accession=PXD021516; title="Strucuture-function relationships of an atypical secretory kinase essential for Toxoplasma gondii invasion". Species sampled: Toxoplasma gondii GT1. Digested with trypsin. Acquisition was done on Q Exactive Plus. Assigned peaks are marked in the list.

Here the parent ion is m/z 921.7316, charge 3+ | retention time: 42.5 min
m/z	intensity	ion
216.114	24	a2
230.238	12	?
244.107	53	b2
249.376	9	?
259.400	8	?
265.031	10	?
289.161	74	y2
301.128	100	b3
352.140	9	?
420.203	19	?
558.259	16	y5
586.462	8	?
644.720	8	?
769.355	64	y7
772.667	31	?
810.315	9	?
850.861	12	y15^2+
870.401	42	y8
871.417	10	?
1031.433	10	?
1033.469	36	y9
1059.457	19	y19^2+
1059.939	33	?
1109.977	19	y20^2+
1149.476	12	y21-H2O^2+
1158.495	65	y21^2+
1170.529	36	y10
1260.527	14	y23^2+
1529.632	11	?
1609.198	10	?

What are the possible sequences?
GWGFPTGC(cam)SLNNC(cam)AAHYTPNPGDNR
Assignment confidence: 99%

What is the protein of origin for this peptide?
Methionine aminopeptidase 2 (TGGT1_305460, S7UI71), residues 211 to 235.

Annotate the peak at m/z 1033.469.
The signal at m/z 1033.469 corresponds to y9, namely the last 9 residues (YTPNPGDNR), charge 1+.

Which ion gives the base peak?
The ion b3 gives the peak at m/z 301.128; it corresponds to the first 3 residues (GWG), charge 1+.